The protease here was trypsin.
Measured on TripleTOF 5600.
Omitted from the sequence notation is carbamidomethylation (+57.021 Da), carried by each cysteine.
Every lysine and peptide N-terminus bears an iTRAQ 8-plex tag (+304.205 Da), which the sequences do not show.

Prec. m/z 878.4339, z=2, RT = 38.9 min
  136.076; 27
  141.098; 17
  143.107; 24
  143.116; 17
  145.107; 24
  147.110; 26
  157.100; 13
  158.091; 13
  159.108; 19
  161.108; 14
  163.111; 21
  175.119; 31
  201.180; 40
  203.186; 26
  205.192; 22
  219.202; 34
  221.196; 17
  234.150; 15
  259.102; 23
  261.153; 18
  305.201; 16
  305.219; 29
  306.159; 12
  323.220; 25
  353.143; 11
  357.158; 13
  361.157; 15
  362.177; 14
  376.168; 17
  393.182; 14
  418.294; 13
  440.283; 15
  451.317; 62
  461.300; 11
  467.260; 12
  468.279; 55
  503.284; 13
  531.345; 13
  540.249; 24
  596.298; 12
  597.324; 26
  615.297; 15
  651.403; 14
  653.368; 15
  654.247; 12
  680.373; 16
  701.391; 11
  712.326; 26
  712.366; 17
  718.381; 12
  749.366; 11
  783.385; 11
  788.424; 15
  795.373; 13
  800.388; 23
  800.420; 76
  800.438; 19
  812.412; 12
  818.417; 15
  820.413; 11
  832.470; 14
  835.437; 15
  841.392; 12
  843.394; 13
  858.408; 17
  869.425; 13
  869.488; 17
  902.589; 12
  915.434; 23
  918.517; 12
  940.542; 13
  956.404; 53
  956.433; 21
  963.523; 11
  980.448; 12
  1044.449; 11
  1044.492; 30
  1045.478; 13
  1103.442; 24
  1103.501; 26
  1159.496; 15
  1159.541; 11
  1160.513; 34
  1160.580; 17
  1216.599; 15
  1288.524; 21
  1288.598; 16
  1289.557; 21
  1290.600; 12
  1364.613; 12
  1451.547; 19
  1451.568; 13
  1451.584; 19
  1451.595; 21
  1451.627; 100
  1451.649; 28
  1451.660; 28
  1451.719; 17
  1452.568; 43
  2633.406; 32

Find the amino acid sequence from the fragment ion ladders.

Since the precursor at m/z 878.4339 has charge 2+, its neutral mass is 1754.853 Da.

y-ion series, C-terminus onward, starting at 19.018 (water plus a proton):
y1 175.119: +156.101 = R
y2 306.159: +131.040 = M
y(n) 800.420: +494.261 = a gap, left open
y(n) 915.434: +115.014 = D
y(n) 1044.492: +129.058 = E
How far from the last y ion to MH+? 711.37 = a gap, left open

b fragments, read from the N-terminus, starting with one proton (1.007):
b1 468.279: +467.272 = Y with the terminal +304.21
b2 597.324: +129.045 = E
b4 841.392: +244.068 = a gap that could be D + E
b5 956.404: +115.012 = D

Joining the ladders at b 597.324 and y 1044.492: 115.05 = D

Partial sequence: YEDED{494.261}MR.

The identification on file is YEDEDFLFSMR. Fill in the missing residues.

494.261: FLFS, 494.253 by calculation
Peptide mass: 1754.813 Da (calculated).

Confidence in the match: 99%
Interpreted peaks: 175.119: y1, 306.159: y2, 800.420: y6, 915.434: y7, 1044.492: y8, 1159.496: y9, 468.279: b1, 597.324: b2, 841.392: b4, 956.404: b5, 1103.501: b6, 158.091: y1-NH3, 376.168: y3-NH3, 783.385: y6-NH3, 440.283: a1, 869.425: parent-H2O++, 136.076: Imm-Y